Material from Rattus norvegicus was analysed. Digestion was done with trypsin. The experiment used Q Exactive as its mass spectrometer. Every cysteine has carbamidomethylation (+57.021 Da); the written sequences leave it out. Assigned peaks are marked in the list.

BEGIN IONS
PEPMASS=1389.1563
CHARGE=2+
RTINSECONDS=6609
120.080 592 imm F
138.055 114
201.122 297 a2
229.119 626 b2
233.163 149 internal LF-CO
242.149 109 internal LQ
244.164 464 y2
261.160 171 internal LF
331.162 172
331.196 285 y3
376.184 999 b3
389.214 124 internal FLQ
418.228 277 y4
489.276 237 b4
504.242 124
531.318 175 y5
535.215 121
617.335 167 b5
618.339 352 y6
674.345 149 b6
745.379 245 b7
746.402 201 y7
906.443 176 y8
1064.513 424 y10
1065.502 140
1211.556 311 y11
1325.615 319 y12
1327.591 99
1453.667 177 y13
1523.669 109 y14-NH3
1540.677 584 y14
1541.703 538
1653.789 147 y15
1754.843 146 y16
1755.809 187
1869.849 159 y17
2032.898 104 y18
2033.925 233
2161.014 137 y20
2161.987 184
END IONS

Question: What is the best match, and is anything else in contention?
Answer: DLFLQGAYDTISQNFGTCQSLSSPK [99%]

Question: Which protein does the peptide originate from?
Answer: Dipeptidyl peptidase 2 (Dpp7, Q9EPB1), residues 239 to 263.

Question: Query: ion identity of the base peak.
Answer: m/z 376.184 is b3: the first 3 residues (DLF), charge 1+.

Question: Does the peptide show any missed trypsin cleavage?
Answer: Zero missed sites.